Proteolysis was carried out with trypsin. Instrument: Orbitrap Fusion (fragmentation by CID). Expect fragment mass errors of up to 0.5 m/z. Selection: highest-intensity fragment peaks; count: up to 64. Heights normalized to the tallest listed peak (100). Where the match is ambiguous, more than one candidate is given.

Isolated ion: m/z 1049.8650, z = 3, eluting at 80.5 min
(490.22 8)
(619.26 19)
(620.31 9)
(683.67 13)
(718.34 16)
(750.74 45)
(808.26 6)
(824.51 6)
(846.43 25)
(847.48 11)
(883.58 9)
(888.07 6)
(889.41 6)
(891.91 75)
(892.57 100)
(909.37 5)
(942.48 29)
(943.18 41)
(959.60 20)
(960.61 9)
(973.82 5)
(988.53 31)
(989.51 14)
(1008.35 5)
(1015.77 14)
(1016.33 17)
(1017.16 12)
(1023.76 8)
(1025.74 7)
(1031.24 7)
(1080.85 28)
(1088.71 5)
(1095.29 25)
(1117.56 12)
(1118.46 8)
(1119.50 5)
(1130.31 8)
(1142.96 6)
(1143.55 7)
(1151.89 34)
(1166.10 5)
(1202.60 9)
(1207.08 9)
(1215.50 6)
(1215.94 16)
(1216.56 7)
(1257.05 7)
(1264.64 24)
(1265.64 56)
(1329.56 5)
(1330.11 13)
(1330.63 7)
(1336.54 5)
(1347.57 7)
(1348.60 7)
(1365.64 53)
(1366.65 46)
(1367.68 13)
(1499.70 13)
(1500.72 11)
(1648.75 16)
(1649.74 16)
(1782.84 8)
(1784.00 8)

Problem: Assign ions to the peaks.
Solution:
y(2): 490.22
y(3): 619.26
y(3) iso1: 620.31
b(13)²⁺: 683.67
y(4): 718.34
y(11)²⁺: 750.74
y(5): 846.43
y(5) iso1: 847.48
b(9): 889.41
y(14)²⁺: 891.91
b(18)²⁺: 909.37
y(15)²⁺ or y(6)-NH3: 942.48
y(6): 959.60
y(6) iso1: 960.61
b(10): 988.53
b(10) iso1: 989.51
y(16)²⁺: 1016.33
y(17)²⁺: 1080.85
y(7): 1088.71
b(21)²⁺: 1095.29
b(11): 1117.56
b(11) iso1: 1118.46
y(18)²⁺: 1130.31
b(22)²⁺: 1151.89
y(8): 1202.60
b(23)²⁺: 1215.94
b(12): 1264.64
b(25)²⁺: 1330.11
b(13)-H2O: 1347.57
b(13)-NH3: 1348.60
b(13): 1365.64
b(13) iso1: 1366.65
y(11): 1499.70
y(11) iso1: 1500.72
b(16): 1648.75
b(16) iso1: 1649.74
y(14): 1782.84
y(14) iso1: 1784.00

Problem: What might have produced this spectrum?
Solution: HGGPEVLQAVEFTPADPAENEIQVENK[TMT6plex], 0.99

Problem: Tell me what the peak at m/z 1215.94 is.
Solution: Ion: b(23)²⁺. m/z: 1215.94. Corresponds to the first 23 residues (HGGPEVLQAVEFTPADPAENEIQ), charge 2+.

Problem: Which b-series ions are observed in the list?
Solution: b9, b10, b11, b12, b13, b16, b18, b21, b22, b23 and b25.